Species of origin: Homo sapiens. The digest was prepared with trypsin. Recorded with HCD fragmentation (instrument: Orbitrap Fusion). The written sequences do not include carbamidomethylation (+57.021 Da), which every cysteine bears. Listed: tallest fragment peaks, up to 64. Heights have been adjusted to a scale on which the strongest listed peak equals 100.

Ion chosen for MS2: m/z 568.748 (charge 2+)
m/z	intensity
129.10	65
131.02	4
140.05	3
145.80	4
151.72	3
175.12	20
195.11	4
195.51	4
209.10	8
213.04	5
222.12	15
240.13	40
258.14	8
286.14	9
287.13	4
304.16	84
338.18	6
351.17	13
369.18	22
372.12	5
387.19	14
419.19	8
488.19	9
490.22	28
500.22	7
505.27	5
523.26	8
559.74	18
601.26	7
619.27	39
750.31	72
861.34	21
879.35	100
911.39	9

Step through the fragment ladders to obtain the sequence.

The 2+ precursor ion, m/z 568.748, has neutral mass 1135.481 Da.

y series | from C-terminus | start H2O + H+ (19.018):
y1 175.12: +156.10 = R
y2 304.16: +129.04 = E
y3 419.19: +115.03 = D
y4 490.22: +71.03 = A
y5 619.27: +129.05 = E
y6 750.31: +131.04 = M
y7 879.35: +129.04 = E
Remainder from the last y ion to MH+: 257.14 = a gap that fits E + K, or R + T (order open)

b series, reading in from the N-terminus, initial value a proton (1.007):
b2 258.14: +257.13 = a gap that fits A + W, or E + K, or R + T (order open)
b3 387.19: +129.05 = E

What the steps support is [257.13 Da]EMEADER; they leave the rest open.

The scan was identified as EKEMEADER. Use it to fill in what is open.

The gap of 257.13 is EK, calculated 257.138.
The whole peptide comes to 1135.482 Da, against 1135.481 measured.

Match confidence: confident
Ions assigned: [(879.35, "y7"), (304.16, "y2"), (750.31, "y6"), (240.13, "b2-H2O"), (619.27, "y5"), (490.22, "y4"), (369.18, "b3-H2O"), (861.34, "y7-H2O"), (175.12, "y1"), (559.74, "precursor-H2O++"), (387.19, "b3"), (258.14, "b2"), (419.19, "y3"), (601.26, "y5-H2O"), (500.22, "b4-H2O"), (287.13, "y2-NH3")]